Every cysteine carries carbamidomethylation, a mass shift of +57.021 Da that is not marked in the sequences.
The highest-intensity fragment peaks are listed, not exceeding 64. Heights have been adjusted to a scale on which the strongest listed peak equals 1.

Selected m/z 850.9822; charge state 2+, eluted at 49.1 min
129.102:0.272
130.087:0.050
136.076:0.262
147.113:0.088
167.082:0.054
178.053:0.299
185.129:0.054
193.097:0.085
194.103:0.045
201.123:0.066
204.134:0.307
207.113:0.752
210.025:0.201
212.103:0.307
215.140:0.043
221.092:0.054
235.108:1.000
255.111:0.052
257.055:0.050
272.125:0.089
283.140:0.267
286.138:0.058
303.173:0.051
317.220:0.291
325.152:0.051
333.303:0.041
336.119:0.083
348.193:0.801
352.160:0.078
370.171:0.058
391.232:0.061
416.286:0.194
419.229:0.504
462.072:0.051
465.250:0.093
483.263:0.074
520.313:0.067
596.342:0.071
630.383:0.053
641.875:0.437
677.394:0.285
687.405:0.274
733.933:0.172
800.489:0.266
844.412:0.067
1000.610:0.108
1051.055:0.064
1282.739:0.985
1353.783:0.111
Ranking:
* SFIAPNASIIGDVVIGK [confident]
Modified residues: none; Elemental formula: C78H129N19O23; Error: -0.6 ppm; Explained intensity: 81%; Backbone bonds with an ion: 11 of 16; Measured neutral mass: 1699.950 Da
Identified fragments: 147.113 [y1] | 204.134 [y2] | 317.220 [y3] | 416.286 [y4] | 630.383 [y6] | 687.405 [y7] | 800.489 [y8] | 1000.610 [y10] | 1282.739 [y13] | 641.875 [y13++] | 1353.783 [y14] | 677.394 [y14++] | 733.933 [y15++] | 235.108 [b2] | 348.193 [b3] | 419.229 [b4] | 129.102 [y1-H2O] | 130.087 [y1-NH3] | 207.113 [a2] | 391.232 [a4] | 185.129 [internal IA] | 201.123 [internal SI] | 212.103 [internal PN] | 272.125 [internal GDV] | 283.140 [internal APN] | 286.138 [internal IGD] | 370.171 [internal PNAS] | 596.342 [internal PNASII]

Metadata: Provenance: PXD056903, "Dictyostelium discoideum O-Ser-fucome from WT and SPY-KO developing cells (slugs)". The sample analysed here came from Dictyostelium discoideum. O-fucosylated proteins of Dictyostelium discoideum slugs were captured by immunoprecipitation with anti-O-Ser-fucose antibodies. Wild-type AX3 was compared with a spy knockout lacking the O-fucosyltransferase, using three biological replicates with three technical replicates each. Conditions of this sample: strain: AX3; genotype: wild type; treatment: immunoprecipitation with anti-O-Ser-fucose antibody; extract: anti-FOS immunoprecipitate. Cleaved with trypsin. Instrument: Q Exactive Plus, HCD.